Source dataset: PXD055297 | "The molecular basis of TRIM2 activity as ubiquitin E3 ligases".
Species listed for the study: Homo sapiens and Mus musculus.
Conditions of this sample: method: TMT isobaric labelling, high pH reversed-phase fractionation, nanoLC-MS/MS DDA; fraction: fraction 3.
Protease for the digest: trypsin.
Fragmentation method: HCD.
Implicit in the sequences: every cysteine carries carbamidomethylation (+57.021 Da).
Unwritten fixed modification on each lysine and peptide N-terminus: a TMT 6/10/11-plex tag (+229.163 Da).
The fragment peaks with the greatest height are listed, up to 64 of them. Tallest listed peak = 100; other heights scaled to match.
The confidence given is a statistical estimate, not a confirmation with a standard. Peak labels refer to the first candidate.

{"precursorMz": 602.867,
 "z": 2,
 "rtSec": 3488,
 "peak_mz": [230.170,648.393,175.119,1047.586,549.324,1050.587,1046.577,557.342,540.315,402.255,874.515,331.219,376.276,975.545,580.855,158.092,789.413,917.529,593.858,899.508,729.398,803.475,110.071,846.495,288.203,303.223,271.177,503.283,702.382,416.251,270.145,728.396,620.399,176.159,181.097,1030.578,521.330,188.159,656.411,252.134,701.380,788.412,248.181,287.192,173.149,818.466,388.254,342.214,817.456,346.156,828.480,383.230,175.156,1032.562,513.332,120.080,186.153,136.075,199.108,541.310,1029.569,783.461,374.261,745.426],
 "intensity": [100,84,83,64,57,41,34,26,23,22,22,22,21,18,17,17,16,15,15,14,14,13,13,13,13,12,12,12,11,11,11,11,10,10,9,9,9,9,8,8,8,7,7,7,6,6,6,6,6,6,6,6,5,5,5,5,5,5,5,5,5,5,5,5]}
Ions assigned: 175.119 y1 +R, 288.203 y2 +L, 557.342 y5 +PTA, 656.411 y6 +V, 803.475 y7 +F, 874.515 y8 +A, 331.219 b1 +T, 402.255 b2 +A, 549.324 b3 +F, 648.393 b4 +V, 846.495 b6 +PT, 917.529 b7 +A, 158.092 y1-NH3, 271.177 y2-NH3, 342.214 y3-NH3, 540.315 y5-NH3, 828.480 b6-H2O, 303.223 a1, 374.261 a2, 521.330 a3, 620.399 a4, 593.858 precursor-H2O^2+, 181.097 int PT-H2O, 199.108 int PT, 252.134 int PTA-H2O, 270.145 int PTA, 383.230 int PTAL, 120.080 immonium F, 230.170 tag ion
Matches:
  TAFVPTALR - 99%
PTMs: only the fixed ones
Theoretical neutral mass: 1203.7178 Da
Cleavages seen: 7 of 8
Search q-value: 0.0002
Neutral mass: 1203.719 Da